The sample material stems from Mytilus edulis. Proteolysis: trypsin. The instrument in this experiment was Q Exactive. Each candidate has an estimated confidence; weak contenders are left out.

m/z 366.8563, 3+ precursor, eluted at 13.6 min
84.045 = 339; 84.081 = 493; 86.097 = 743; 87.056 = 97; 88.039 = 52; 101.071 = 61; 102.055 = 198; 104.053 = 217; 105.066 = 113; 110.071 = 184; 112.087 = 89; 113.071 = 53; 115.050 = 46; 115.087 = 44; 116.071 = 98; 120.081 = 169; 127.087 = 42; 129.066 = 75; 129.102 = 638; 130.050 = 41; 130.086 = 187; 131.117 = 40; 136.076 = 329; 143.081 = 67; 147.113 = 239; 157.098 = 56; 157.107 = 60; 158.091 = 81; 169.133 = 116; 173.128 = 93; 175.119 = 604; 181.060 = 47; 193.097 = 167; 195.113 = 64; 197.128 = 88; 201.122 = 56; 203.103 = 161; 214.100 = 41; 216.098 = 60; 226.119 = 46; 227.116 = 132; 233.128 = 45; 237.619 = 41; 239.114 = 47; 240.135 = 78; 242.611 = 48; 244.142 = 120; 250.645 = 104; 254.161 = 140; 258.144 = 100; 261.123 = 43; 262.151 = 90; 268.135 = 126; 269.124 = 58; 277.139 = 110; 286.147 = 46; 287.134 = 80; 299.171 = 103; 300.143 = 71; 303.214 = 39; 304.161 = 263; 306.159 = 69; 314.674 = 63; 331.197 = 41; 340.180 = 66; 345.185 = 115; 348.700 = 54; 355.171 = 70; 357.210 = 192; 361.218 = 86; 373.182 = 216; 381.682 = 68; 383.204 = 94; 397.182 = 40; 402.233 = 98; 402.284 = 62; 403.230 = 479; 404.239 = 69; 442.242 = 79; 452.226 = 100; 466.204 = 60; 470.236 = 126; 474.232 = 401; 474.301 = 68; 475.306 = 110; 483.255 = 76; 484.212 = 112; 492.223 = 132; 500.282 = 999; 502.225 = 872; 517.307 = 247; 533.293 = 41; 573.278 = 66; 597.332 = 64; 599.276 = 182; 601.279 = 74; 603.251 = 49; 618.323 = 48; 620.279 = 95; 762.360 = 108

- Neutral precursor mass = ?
  Result 1097.547 Da; calc: (m/z − 1.00728) × 3.

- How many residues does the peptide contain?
  It has 9 residues.

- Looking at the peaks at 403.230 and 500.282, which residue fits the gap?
  Observed 97.052, residue mass 97.053, matched to proline (P).

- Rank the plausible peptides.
  SREEPPVER (prob. 99%)

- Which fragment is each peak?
  84.045 Imm-E-H2O; 102.055 Imm-E; 112.087 Imm-R-NH3; 157.107 y1-H2O; 158.091 y1-NH3; 175.119 y1; 227.116 b2-NH3; 242.611 b4-H2O²⁺; 244.142 b2; 250.645 y4²⁺; 286.147 y2-H2O; 287.134 y2-NH3; 299.171 y5²⁺; 300.143 b5²⁺; 304.161 y2; 345.185 a3; 355.171 b3-H2O; 373.182 b3; 403.230 y3; 474.232 a4; 483.255 y4-NH3; 484.212 b4-H2O; 500.282 y4; 502.225 b4; 597.332 y5; 599.276 b5